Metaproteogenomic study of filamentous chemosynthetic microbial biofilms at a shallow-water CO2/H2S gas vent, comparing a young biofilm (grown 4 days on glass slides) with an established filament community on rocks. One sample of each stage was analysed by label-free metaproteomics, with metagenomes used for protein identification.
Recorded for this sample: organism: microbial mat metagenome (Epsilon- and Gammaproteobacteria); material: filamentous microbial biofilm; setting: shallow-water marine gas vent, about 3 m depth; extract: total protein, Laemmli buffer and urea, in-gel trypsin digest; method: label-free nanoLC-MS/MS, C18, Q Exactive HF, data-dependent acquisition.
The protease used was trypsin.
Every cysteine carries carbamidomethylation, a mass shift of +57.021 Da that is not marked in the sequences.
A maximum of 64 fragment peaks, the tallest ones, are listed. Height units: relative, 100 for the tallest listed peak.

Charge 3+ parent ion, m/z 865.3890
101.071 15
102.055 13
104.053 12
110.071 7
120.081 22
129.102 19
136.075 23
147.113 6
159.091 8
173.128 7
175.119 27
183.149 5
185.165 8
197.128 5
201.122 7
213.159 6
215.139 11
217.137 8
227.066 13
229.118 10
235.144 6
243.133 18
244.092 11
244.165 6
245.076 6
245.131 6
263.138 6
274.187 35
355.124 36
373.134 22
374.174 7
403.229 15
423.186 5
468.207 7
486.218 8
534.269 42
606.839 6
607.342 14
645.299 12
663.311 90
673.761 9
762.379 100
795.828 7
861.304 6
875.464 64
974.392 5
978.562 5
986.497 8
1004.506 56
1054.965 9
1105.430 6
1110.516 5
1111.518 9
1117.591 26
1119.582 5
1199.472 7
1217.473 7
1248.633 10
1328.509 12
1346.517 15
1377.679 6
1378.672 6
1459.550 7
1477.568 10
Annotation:
y1 +R: 175.119
y2 +V: 274.187
y3 +E: 403.229
y4 +M: 534.269
y5 +E: 663.311
y6 +V: 762.379
y7 +L: 875.464
y8 +E: 1004.506
y9 +L: 1117.591
y10 +M: 1248.633
y11 +E: 1377.679
y17^2: 1054.965
y18^2 +L: 1111.518
b2 +ED: 245.076
b3 +Q: 373.134
b4 +L: 486.218
b10: 1217.473
b11 +E: 1346.517
b11^2: 673.761
b12 +M: 1477.568
b13^2 +L: 795.828
y5-H2O: 645.299
y8-H2O: 986.497
b2-H2O: 227.066
b3-H2O: 355.124
b4-H2O: 468.207
b10-H2O: 1199.472
b11-H2O: 1328.509
b12-H2O: 1459.550
a1: 102.055
int LV-CO: 185.165
int LD-CO: 201.122
int LV: 213.159
int LE-CO: 215.139
int ML-CO: 217.137
int LD: 229.118
int LE: 243.133
int DQ: 244.092
int ML: 245.131
int EML: 374.174
imm Q: 101.071
imm M: 104.053
y11 iso1: 1378.672
Proposed sequence: EDQLDDEDKEEMLELVEMEVR
Est. probability: 99%
Close rivals: none
PTMs: none
Elemental formula: C106H172N26O45S2
Cleavages seen: 14 of 20
Observed mass: 2593.145 Da
Order not fixed by the main ion series: E1-D2, D5-E10